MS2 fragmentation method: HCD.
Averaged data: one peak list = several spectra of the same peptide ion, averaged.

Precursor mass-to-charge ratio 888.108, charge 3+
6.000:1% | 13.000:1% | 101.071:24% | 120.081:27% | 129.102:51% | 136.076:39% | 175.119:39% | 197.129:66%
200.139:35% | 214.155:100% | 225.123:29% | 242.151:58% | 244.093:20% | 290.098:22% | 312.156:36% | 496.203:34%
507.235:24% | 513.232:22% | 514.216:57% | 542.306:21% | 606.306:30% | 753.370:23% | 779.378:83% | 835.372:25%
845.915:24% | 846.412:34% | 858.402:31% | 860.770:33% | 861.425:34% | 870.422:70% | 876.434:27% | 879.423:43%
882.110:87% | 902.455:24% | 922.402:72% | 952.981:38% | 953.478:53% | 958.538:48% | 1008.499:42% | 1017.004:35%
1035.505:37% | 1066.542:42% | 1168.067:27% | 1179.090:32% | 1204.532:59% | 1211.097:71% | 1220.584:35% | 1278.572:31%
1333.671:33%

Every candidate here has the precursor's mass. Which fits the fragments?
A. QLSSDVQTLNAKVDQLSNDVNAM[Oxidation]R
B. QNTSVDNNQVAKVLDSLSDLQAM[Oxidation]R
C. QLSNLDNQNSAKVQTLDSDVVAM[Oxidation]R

The answer is A, QLSSDVQTLNAKVDQLSNDVNAM[Oxidation]R.

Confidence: 0.99
Identified fragments:
ion	m/z
a1	101.071
y1	175.119
int. AK	200.139
a2	214.155
b2-NH3	225.123
b2	242.151
int. DQ	244.093
int. SSD	290.098
b3-NH3	312.156
y4	507.235
b5-H2O	513.232
b5-NH3	514.216
y5-CH4SO	542.306
y5	606.306
y13^2	753.370
y7	835.372
y15^2	845.915
y15^2 isotope	846.412
y8-CH4SO	858.402
p-H2O^3	882.110
y16^2	902.455
y8	922.402
y17^2	952.981
y17^2 isotope	953.478
y18-NH3^2	1008.499
y18^2	1017.004
y9	1035.505
y19^2	1066.542
y22-CH4SO^2	1179.090
y22^2	1211.097
y11	1278.572